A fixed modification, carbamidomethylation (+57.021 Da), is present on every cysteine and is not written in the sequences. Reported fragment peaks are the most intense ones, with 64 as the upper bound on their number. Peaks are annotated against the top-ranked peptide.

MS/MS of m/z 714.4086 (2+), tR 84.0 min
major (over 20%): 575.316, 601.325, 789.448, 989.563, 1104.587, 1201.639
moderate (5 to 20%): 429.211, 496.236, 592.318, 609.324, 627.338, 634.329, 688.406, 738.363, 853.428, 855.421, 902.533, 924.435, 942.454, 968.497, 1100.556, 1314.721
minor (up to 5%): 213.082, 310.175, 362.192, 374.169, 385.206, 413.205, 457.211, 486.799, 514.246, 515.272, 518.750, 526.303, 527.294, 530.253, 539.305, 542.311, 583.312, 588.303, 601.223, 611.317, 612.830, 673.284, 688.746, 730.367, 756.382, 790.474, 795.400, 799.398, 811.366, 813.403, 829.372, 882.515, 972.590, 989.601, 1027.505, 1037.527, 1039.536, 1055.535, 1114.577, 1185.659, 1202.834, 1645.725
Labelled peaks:
  575.316 y4
  688.406 y5 +I
  789.448 y6 +T
  902.533 y7 +L
  989.563 y8 +S
  1104.587 y9 +D
  1201.639 y10 +P
  601.325 y10²⁺
  1314.721 y11 +I
  592.318 y10-H2O²⁺
  429.211 int. IWE
  514.246 int. PDSLT
Potential peptides:
1. IIPDSLTIWELK, 0.99
Formula: C68H110N14O19; Calculated monoisotopic mass: 1426.8072 Da; Matched intensity: 60%; Precursor neutral mass: 1426.803 Da; Order not shown by the fragments: W9-K12

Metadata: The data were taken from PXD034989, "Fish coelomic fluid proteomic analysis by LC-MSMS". The digestion used trypsin. Instrument of acquisition: timsTOF Pro.